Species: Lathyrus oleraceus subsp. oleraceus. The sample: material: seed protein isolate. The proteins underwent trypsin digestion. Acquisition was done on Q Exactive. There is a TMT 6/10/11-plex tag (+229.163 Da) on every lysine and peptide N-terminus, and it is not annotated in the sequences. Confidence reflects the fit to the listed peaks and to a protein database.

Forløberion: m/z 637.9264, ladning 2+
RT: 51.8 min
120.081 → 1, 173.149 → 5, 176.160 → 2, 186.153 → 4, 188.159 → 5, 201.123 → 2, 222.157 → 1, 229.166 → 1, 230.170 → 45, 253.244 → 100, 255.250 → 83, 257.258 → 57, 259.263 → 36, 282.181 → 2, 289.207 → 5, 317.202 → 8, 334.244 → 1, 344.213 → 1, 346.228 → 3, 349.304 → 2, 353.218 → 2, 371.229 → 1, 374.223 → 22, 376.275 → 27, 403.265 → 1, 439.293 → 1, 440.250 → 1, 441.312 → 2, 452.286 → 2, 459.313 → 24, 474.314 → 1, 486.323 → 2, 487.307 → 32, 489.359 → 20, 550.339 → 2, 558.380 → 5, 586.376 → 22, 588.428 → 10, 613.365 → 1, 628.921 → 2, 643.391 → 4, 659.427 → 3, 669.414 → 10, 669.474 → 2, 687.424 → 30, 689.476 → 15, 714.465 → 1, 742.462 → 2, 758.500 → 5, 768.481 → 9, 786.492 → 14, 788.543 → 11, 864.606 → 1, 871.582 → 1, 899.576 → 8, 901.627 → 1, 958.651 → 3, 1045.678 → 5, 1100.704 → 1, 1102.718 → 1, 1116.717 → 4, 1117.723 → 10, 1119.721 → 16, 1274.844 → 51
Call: SGIVTVIK
Conf.: 99%
Also possible: -
Molecular formula: C53[13C]8H109N11[15N]2O15
Precursor mass error: +0.6 ppm
Matched intensity: 51%
Cleavages seen: 7 of 7
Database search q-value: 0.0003
Measured neutral mass: 1273.838 Da
Order not shown by the fragments: none
Annotated peaks: {"cleaved tag": 230.17, "a1": 289.21, "b1": 317.20, "a2": 346.23, "internal-GIVT": 371.23, "b2": 374.22, "y1": 376.28, "a3": 459.31, "b3": 487.31, "y2": 489.36, "a4": 558.38, "b4": 586.38, "y3": 588.43, "p-H2O^2": 628.92, "a5": 659.43, "b5-H2O": 669.41, "b5": 687.42, "y4": 689.48, "a6": 758.50, "b6-H2O": 768.48, "b6": 786.49, "y5": 788.54, "a7": 871.58, "b7": 899.58, "y6": 901.63, "y7": 958.65, "p": 1274.84}